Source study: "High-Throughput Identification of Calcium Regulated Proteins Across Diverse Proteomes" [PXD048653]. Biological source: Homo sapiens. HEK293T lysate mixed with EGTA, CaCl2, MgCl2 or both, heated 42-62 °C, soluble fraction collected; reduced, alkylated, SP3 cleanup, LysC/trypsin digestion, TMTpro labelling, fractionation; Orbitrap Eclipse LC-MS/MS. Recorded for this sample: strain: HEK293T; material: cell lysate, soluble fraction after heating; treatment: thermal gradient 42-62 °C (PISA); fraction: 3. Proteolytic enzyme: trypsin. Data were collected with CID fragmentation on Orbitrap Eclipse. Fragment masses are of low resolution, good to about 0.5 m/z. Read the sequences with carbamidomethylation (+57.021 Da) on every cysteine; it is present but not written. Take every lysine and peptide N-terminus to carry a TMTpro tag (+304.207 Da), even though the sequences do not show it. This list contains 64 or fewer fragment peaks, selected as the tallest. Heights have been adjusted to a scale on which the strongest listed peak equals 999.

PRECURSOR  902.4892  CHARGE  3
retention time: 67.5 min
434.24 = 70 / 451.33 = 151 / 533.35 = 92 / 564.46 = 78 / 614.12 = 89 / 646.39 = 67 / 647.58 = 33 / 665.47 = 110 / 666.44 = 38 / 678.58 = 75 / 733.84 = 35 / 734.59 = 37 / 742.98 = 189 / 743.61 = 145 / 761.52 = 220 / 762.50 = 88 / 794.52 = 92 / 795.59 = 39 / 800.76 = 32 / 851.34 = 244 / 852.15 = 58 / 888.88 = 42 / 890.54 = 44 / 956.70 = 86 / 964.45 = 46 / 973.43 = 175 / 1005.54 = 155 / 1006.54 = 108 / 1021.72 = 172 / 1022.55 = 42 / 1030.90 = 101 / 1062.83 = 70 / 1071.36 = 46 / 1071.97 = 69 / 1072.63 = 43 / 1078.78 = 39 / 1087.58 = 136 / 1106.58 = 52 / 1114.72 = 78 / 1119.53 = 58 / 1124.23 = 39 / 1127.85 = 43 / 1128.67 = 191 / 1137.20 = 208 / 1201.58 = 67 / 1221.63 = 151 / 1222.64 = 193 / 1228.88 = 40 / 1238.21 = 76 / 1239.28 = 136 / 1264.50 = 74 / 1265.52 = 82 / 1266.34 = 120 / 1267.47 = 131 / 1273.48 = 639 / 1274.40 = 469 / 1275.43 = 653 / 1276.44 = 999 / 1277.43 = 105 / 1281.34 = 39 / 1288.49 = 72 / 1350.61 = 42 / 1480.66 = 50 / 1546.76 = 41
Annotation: 434.24 [b1], 451.33 [y1], 533.35 [b2], 564.46 [y2], 614.12 [y5^2], 646.39 [b3], 647.58 [b3 iso1], 665.47 [y3], 666.44 [y3 iso1], 678.58 [y6^2], 742.98 [y7^2], 761.52 [b4], 762.50 [b4 iso1], 794.52 [y4], 795.59 [y4 iso1], 800.76 [y8^2], 851.34 [y9^2], 890.54 [b5], 956.70 [b11^2], 973.43 [y11^2], 1005.54 [b6], 1006.54 [b6 iso1], 1030.90 [y12^2], 1106.58 [b7], 1221.63 [b8], 1350.61 [b9]
Putative IDs:
1. EVLDEDTDEEKETLK (near certain)
Calculated mass: 2704.4476 Da | Error: -0.7 ppm | Matched intensity: 32% | Protein: Rab GTPase-activating protein 1 (RABGAP1, Q9Y3P9) | Organism: Homo sapiens | Precursor neutral mass: 2704.446 Da | Order not fixed by the main ion series: none